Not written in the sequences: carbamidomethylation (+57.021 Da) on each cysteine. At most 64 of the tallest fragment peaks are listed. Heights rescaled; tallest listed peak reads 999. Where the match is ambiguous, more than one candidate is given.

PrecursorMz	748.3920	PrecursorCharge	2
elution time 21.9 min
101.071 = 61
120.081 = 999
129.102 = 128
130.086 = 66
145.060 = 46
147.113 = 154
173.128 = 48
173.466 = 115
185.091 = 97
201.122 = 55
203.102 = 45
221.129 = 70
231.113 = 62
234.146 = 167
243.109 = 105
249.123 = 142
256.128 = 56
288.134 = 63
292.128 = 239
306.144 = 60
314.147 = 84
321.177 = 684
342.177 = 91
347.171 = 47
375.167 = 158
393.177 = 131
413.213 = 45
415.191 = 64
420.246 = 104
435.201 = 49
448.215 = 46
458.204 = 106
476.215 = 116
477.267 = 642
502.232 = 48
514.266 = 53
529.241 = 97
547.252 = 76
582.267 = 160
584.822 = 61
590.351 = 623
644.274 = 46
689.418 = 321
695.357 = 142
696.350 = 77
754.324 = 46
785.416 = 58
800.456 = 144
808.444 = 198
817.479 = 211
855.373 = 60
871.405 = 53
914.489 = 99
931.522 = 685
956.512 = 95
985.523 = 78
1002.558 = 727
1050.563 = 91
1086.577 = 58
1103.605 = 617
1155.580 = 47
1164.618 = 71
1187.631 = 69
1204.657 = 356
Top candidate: SGFTTANQVLGVSSK, probability 99%
Mods: none; Share of listed intensity explained: 82%; Bonds covered: 13 of 14; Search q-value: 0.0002
What each peak is:
ion	m/z
y1	147.11
y2	234.15
y3	321.18
y4	420.25
y5	477.27
y6	590.35
y7	689.42
y8	817.48
y9	931.52
y10	1002.56
y11	1103.61
y12	1204.66
b2	145.06
b3	292.13
b4	393.18
y1-H2O	129.10
y1-NH3	130.09
y8-NH3	800.46
y9-NH3	914.49
y10-NH3	985.52
y11-NH3	1086.58
y12-NH3	1187.63
b4-H2O	375.17
b5-H2O	476.22
b6-H2O	547.25
int(TT-H2O)	185.09
int(TT)	203.10
int(FT-CO)	221.13
int(FT-H2O)	231.11
int(NQ)	243.11
int(FT)	249.12
int(GFT-H2O)	288.13
int(GFT)	306.14
int(ANQ)	314.15
int(NQV)	342.18
int(ANQV)	413.21
int(TANQ)	415.19
immonium Q	101.07
immonium F	120.08

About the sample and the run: The biological material was derived from Mus musculus. Sample details: material: liver tissue; health: tumour-adjacent tissue. Proteins were proteolysed with trypsin. The mass spectrometer used was Orbitrap Fusion, with HCD as the fragmentation method.